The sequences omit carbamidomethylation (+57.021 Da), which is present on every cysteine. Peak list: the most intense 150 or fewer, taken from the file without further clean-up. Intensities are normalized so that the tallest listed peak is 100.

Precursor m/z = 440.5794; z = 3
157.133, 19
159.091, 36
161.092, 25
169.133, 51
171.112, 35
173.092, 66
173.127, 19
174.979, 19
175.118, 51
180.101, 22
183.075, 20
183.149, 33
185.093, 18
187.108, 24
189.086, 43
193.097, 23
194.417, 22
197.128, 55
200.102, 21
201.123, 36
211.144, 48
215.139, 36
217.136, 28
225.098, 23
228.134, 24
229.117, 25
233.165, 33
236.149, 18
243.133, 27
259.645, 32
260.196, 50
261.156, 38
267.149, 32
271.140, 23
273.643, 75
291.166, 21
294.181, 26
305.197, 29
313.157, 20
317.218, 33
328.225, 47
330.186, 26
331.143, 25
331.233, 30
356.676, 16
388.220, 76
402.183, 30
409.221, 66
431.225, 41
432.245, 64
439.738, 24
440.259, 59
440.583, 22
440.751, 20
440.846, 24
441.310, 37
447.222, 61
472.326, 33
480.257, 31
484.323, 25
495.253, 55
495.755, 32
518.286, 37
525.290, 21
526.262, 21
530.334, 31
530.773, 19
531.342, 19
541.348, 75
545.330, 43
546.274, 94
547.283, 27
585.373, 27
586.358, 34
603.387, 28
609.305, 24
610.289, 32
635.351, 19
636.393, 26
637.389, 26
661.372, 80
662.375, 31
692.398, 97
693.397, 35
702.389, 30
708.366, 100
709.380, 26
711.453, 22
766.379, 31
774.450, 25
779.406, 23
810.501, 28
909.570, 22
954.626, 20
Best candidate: HSLAHIMAQALK (confidence 99%)
Monoisotopic mass: 1318.7180 Da
Precursor mass error: -1.2 ppm
Backbone bonds with an ion: 8 of 11
From protein: Threonine--tRNA ligase (thrS, O67583)
Taxon: Aquifex aeolicus
Ions assigned: 546.274: b(5), 661.372: y(6), 273.643: b(5)++, 409.221: b(4), 495.253: b(9)++, 260.196: y(2), 431.225: b(8)++, 518.286: a(5), 495.755: b(9)++ iso1, 662.375: y(6) iso1, 530.334: y(5), 402.183: internal MAQA, 331.233: y(3), 547.283: b(5) iso1, 330.186: b(6)++, 331.143: internal MAQ, 774.450: y(7), 271.140: internal AQA, 225.098: b(2), 440.583: precursor+++, 530.773: b(10)++, 531.342: y(5) iso1

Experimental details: Taxon: Aquifex aeolicus. Recorded for this sample: strain: VF5; material: cells; medium: SME mineral medium with thiosulfate under H2/CO2; time: late exponential phase; extract: total protein extract (5% SDS), S-Trap digestion. Enzymatic digestion was performed using trypsin. Spectra from Q Exactive, fragmentation method HCD.